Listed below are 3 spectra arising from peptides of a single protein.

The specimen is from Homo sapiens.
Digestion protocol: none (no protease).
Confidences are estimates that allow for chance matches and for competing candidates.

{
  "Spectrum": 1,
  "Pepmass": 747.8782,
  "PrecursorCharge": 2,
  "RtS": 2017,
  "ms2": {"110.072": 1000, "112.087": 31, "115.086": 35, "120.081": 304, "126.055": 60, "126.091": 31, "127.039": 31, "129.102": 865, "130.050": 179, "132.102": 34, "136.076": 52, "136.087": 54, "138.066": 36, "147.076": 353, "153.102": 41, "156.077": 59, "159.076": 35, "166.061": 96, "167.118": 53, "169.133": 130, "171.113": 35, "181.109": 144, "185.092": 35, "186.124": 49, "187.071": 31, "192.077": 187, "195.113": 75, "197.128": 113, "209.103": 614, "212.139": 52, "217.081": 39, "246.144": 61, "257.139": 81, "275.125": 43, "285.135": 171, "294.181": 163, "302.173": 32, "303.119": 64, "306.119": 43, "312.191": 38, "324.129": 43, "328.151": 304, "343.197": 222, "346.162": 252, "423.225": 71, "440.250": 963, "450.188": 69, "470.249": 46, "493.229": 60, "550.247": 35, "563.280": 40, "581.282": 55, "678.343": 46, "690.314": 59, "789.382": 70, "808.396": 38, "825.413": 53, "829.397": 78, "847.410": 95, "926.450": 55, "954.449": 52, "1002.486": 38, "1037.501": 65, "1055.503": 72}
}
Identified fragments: 147.076: y1, 246.144: y2, 343.197: y3, 440.250: y4, 209.103: b2, 346.162: b3, 493.229: b4, 550.247: b5, 678.343: b6, 954.449: b8, 1055.503: b9, 130.050: y1-NH3, 423.225: y4-NH3, 328.151: b3-H2O, 789.382: b7-H2O, 1037.501: b9-H2O, 181.109: a2, 167.118: PP-CO internal, 169.133: PV-CO internal, 186.124: GK internal, 195.113: PP internal, 197.128: PV internal, 257.139: HF-CO internal, 275.125: HH internal, 285.135: HF internal, 294.181: PPV internal, 470.249: HFGK internal, 110.072: imm H, 120.081: imm F
Plausible peptides:
#1 AHHFGKEFTPPVQ - almost certain

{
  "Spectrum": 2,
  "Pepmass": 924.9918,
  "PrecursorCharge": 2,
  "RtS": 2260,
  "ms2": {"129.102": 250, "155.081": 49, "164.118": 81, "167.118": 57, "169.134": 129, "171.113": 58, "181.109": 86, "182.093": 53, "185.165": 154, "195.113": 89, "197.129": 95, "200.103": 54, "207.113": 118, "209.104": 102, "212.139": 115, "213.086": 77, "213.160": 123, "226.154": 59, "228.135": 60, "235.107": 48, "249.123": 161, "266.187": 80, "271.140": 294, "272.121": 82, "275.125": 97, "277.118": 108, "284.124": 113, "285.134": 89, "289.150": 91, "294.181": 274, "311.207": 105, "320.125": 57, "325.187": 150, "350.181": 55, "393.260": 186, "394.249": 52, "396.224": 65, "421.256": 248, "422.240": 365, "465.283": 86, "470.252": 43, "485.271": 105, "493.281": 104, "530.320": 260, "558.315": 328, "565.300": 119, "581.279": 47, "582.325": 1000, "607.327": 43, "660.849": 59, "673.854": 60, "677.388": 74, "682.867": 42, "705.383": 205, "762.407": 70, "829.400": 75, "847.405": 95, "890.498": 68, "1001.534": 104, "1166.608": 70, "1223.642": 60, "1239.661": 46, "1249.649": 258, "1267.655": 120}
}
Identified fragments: 289.150: y3, 485.271: y5, 582.325: y6, 213.160: b2, 421.256: b4, 558.315: b5, 705.383: b6, 762.407: b7, 890.498: b8, 1166.608: b10, 1267.655: b11, 271.140: y3-H2O, 272.121: y3-NH3, 565.300: y6-NH3, 266.187: b3-H2O, 1001.534: b9-H2O, 1249.649: b11-H2O, 673.854: b12-H2O²⁺, 185.165: a2, 393.260: a4, 530.320: a5, 677.388: a6, 1239.661: a11, 167.118: PP-CO internal, 169.134: PV-CO internal, 181.109: AH-CO internal, 195.113: PP internal, 197.129: PV internal, 200.103: QA internal, 209.104: AH internal, 228.135: VQ internal, 249.123: FT internal, 275.125: HH internal, 277.118: EF internal, 285.134: HF internal, 294.181: PPV internal, 325.187: PVQ internal, 396.224: PVQA internal, 422.240: PPVQ internal, 470.252: HFGK internal, 493.281: PPVQA internal
Plausible peptides:
#1 VLAHHFGKEFTPPVQAA - almost certain

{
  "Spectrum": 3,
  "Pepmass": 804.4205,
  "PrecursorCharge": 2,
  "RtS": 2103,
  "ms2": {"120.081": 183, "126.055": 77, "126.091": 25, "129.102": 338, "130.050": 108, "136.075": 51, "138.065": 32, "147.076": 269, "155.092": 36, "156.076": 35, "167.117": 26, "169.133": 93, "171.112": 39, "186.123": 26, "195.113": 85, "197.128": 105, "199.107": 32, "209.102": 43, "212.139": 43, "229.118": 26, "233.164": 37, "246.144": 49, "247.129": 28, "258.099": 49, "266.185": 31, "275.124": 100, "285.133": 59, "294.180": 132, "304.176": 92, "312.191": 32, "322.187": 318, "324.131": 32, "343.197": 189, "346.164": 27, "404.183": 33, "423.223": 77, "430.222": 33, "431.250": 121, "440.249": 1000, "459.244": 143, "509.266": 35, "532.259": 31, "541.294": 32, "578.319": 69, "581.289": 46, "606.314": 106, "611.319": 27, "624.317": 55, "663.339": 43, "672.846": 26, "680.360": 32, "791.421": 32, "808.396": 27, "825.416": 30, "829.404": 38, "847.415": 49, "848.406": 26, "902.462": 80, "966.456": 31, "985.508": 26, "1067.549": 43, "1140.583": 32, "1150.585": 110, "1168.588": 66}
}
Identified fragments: 147.076: y1, 246.144: y2, 343.197: y3, 440.249: y4, 541.294: y5, 322.187: b3, 459.244: b4, 606.314: b5, 663.339: b6, 791.421: b7, 1067.549: b9, 1168.588: b10, 130.050: y1-NH3, 229.118: y2-NH3, 423.223: y4-NH3, 167.117: b2-H2O, 304.176: b3-H2O, 902.462: b8-H2O, 1150.585: b10-H2O, 624.317: b11-H2O²⁺, 672.846: b12-H2O²⁺, 431.250: a4, 578.319: a5, 169.133: PV-CO internal, 171.112: TP-CO internal, 186.123: GK internal, 195.113: PP internal, 197.128: PV internal, 199.107: TP internal, 209.102: AH internal, 247.129: HH-CO internal, 275.124: HH internal, 285.133: HF internal, 294.180: PPV internal, 346.164: AHH internal, 120.081: imm F
Plausible peptides:
#1 LAHHFGKEFTPPVQ - almost certain

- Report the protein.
  Hemoglobin subunit beta (HBB, P68871).

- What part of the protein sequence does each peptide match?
  VLAHHFGKEFTPPVQAA (114-130), LAHHFGKEFTPPVQ (115-128), AHHFGKEFTPPVQ (116-128).

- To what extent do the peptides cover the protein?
  12% of the sequence (17 out of 147 residues).